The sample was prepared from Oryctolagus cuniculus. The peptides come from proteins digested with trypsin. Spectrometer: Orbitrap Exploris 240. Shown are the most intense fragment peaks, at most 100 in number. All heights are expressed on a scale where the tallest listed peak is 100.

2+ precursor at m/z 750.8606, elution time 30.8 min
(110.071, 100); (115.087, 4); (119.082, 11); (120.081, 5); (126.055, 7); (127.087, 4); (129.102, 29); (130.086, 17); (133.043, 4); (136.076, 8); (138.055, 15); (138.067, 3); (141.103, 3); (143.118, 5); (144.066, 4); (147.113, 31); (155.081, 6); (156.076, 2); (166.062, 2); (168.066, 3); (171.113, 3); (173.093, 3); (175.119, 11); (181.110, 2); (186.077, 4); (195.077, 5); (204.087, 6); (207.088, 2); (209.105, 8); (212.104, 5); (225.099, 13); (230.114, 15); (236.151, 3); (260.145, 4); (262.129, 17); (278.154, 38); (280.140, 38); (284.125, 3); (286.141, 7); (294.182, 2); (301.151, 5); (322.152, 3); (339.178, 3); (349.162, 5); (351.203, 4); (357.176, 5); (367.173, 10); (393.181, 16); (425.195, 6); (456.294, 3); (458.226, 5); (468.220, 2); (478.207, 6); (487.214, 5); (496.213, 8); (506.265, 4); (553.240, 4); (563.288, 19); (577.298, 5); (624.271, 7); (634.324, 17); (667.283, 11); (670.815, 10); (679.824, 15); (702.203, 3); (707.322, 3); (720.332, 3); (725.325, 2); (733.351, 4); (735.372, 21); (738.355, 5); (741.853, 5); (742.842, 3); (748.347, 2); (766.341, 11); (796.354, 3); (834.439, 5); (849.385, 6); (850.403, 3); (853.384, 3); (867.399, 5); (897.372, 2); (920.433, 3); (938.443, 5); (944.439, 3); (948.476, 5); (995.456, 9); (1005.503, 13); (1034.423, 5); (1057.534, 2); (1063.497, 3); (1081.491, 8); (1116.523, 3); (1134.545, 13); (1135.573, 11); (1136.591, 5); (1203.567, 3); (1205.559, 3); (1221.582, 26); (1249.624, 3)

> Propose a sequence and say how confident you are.
1. AAHSEGNVTAGLDMK (99%)

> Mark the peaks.
m/z 110.071: immonium H
m/z 115.087: a2
m/z 129.102: y1-H2O
m/z 130.086: y1-NH3
m/z 143.118: GL-CO internal
m/z 147.113: y1
m/z 155.081: TA-H2O internal
m/z 171.113: GL internal
m/z 173.093: TA internal
m/z 181.110: AH-CO internal
m/z 207.088: HS-H2O internal
m/z 209.105: AH internal
m/z 212.104: TAG-H2O internal
m/z 225.099: HS internal
m/z 230.114: TAG internal
m/z 260.145: y2-H2O
m/z 262.129: b3-H2O
m/z 278.154: y2
m/z 280.140: b3
m/z 286.141: GLD internal
m/z 339.178: a4
m/z 349.162: b4-H2O
m/z 357.176: AGLD internal
m/z 367.173: b4
m/z 393.181: y3
m/z 425.195: b9-H2O(2+)
m/z 468.220: a5
m/z 478.207: b5-H2O
m/z 496.213: b5
m/z 506.265: y4
m/z 553.240: b6
m/z 563.288: y5
m/z 634.324: y6
m/z 667.283: b7
m/z 670.815: y13-H2O(2+)
m/z 679.824: y13(2+)
m/z 735.372: y7
m/z 738.355: a8
m/z 741.853: precursor-H2O(2+)
m/z 748.347: b8-H2O
m/z 766.341: b8
m/z 834.439: y8
m/z 849.385: b9-H2O
m/z 867.399: b9
m/z 920.433: b10-H2O
m/z 938.443: b10
m/z 948.476: y9
m/z 995.456: b11
m/z 1005.503: y10
m/z 1134.545: y11
m/z 1203.567: y12-H2O
m/z 1205.559: b13-H2O
m/z 1221.582: y12

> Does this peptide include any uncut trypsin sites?
No site was missed.

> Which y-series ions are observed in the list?
y1, y2, y3, y4, y5, y6, y7, y8, y9, y10, y11, y12 and y13.